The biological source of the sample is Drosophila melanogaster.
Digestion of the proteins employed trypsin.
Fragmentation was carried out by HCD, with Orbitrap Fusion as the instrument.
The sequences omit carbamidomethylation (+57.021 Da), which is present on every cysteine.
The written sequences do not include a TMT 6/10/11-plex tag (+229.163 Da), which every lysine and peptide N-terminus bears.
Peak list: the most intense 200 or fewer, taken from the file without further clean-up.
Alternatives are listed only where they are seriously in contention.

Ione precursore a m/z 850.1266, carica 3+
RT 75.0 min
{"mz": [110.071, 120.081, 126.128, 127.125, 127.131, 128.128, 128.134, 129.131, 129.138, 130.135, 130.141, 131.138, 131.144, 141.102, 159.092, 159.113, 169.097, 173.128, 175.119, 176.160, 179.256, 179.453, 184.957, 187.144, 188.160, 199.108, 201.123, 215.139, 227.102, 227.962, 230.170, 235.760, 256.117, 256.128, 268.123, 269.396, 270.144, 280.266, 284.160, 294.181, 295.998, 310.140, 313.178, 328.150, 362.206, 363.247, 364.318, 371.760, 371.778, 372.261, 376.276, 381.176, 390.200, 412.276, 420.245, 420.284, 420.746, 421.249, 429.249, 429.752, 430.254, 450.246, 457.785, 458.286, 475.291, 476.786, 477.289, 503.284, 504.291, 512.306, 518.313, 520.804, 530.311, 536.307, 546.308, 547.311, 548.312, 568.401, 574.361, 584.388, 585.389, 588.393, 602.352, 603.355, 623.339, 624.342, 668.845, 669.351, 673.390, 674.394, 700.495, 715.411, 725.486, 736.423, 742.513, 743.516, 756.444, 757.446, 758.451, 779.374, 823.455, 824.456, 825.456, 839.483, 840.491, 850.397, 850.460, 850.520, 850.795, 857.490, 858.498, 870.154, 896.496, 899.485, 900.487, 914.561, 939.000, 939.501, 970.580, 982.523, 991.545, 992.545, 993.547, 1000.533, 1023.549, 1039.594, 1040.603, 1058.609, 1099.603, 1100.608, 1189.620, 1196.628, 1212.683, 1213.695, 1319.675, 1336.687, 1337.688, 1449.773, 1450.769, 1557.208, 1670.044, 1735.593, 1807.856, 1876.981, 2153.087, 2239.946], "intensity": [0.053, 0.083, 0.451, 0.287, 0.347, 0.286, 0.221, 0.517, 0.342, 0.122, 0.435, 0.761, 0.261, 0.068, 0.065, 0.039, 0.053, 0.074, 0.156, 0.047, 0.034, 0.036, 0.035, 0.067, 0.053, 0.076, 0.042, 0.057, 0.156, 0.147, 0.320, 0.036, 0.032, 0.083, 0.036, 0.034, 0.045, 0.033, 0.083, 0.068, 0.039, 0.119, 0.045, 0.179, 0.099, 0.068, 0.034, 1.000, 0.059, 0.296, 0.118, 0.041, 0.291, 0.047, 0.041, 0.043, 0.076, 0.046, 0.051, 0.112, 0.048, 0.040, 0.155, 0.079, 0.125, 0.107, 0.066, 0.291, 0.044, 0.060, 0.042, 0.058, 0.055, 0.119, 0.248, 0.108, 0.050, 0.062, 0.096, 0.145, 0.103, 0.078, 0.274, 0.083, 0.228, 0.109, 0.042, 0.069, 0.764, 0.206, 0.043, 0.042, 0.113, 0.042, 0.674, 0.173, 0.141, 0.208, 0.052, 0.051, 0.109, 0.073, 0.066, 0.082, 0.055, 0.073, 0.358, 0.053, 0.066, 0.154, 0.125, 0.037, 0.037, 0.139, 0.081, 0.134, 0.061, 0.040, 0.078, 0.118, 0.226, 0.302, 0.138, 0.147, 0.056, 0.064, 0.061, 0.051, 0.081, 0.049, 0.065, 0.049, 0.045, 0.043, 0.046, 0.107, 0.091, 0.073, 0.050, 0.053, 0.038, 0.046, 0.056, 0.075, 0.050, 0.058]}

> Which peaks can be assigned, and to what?
175.119 y1+ +R, 742.513 y4+ +PIK, 371.760 y4++, 914.561 y6+ +GD, 457.785 y6++, 1189.620 y8+ +CD, 1336.687 y9+ +F, 668.845 y9++, 1449.773 y10+ +I, 1023.549 y16++, 390.200 b1+ +C, 503.284 b2+ +I, 602.352 b3+ +V, 673.390 b4+ +A, 899.485 b6+ +PE, 1000.533 b7+ +T, 1099.603 b8+ +V, 1212.683 b9+ +I, 725.486 y4-NH3+, 363.247 y4-NH3++, 982.523 b7-H2O+, 362.206 a1+, 475.291 a2+, 574.361 a3+, 141.102 internal AP-CO, 169.097 internal AP, 173.128 internal TV-CO, 199.108 internal PE-CO, 201.123 internal TV, 227.102 internal PE, 310.140 internal PET-H2O, 328.150 internal PET, 568.401 internal PIK, 120.081 imm(F), 230.170 cleaved tag, 126.128 reporter, 127.125 reporter, 127.131 reporter, 128.128 reporter, 128.134 reporter, 129.131 reporter, 129.138 reporter, 130.135 reporter, 130.141 reporter, 131.138 reporter, 131.144 reporter, 372.261 y4++ iso1, 458.286 y6++ iso1, 504.291 b2+ iso1, 603.355 b3+ iso1, 669.351 y9++ iso1, 674.394 b4+ iso1, 743.516 y4+ iso1, 900.487 b6+ iso1, 1100.608 b8+ iso1, 1213.695 b9+ iso1, 1337.688 y9+ iso1, 1450.769 y10+ iso1

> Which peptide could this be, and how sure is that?
CIVAPETVIFCDGDPIKR 99%

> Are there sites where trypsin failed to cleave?
The chain stayed uncut after K17, which makes 1.

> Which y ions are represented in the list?
y1, y4, y6, y8, y9, y10 and y16.

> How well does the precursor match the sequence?
The calculated m/z is 850.1271, so the error is -0.6 ppm.